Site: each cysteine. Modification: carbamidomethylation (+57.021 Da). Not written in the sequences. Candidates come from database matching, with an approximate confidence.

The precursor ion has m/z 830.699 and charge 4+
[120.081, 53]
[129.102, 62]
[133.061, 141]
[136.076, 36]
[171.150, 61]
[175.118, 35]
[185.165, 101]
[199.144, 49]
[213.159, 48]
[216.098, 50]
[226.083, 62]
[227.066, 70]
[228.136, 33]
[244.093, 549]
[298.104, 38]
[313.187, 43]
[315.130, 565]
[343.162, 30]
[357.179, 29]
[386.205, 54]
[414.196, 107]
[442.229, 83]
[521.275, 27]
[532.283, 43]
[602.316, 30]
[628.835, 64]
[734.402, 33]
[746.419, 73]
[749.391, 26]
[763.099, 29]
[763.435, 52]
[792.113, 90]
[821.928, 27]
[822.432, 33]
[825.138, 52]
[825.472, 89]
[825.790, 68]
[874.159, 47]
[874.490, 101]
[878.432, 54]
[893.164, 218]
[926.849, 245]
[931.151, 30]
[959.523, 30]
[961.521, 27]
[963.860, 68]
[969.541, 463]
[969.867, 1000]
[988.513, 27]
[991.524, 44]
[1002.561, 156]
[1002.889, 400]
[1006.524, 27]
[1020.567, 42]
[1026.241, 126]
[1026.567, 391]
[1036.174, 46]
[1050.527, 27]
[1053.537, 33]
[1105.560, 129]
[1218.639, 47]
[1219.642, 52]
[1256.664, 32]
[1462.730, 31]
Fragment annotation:
  175.118 y1
  763.099 y22^3
  792.113 y23^3
  874.159 y25^3
  893.164 y26^3
  926.849 y27^3
  969.541 y28^3
  1002.561 y29^3
  1026.241 y30^3
  244.093 b2
  315.130 b3
  414.196 b4
  825.138 b24^3
  226.083 b2-H2O
  227.066 b2-NH3
  298.104 b3-NH3
  216.098 a2
  386.205 a4
  228.136 int(VQ)
  343.162 int(SPSA)
  120.081 imm. F
  763.435 y22^3+i
  825.472 b24^3+i
  874.490 y25^3+i
  1002.889 y29^3+i
  1026.567 y30^3+i
Best match: DQAVQTGFVSPIRPLGLQLGARPAAVCSPSAR - 0.90
Formula: C144H239N45O43S | Matched intensity: 59% | Backbone bonds with an ion: 10 of 31 | Precursor neutral mass: 3318.767 Da | Order not shown by the fragments: D1-Q2, F8-V9, P11-A24, A25-A31

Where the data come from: Biological source: Homo sapiens. Conditions of this sample: strain: HEK293T; medium: DMEM with 10% fetal calf serum and 2 mM glutamine; method: Q Exactive, HCD, label-free. The proteins had been digested by trypsin. These are HCD spectra.